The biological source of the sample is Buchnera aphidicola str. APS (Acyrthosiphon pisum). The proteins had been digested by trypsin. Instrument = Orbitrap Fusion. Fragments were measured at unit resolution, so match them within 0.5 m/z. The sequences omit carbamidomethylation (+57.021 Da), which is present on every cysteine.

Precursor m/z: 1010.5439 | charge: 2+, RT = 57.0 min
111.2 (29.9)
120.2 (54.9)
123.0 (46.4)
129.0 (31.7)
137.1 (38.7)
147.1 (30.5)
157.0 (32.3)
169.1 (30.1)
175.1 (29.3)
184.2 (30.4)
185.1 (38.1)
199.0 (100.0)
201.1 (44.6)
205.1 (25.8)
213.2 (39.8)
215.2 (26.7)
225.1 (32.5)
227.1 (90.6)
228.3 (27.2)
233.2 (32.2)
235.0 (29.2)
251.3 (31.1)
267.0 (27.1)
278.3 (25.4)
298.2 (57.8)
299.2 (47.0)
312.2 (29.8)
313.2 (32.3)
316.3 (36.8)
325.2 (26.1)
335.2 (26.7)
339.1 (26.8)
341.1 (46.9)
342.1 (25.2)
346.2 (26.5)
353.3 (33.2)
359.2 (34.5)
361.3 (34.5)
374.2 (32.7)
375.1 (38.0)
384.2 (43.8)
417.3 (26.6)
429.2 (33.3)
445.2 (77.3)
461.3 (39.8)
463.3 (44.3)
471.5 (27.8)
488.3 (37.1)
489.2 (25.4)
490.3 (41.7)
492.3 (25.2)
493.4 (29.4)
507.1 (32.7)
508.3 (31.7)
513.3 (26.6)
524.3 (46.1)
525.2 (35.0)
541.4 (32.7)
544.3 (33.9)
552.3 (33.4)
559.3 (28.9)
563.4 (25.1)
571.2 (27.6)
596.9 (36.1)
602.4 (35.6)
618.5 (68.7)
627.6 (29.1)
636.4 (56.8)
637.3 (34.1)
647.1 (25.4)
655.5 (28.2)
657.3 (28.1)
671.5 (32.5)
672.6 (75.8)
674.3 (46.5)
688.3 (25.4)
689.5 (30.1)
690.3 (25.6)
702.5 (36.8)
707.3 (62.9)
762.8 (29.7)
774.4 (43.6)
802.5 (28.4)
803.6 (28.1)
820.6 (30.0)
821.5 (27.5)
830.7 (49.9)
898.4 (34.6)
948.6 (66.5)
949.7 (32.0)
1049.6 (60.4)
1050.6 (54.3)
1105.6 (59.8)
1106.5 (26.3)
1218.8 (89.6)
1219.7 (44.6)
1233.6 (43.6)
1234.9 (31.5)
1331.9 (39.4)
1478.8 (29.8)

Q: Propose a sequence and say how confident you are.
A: LINNSFIICDVIQETLK
Probability correct: 99%
Runners-up: none

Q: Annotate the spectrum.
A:
  120.2 imm(F)
  147.1 y1
  227.1 b2
  313.2 a3
  341.1 b3
  361.3 y3
  490.3 y4
  524.3 b5-H2O
  618.5 y5
  671.5 b6-H2O
  689.5 b6
  802.5 b7
  830.7 y7
  1105.6 y9
  1106.5 y9 iso1
  1218.8 y10
  1219.7 y10 iso1
  1331.9 y11
  1478.8 y12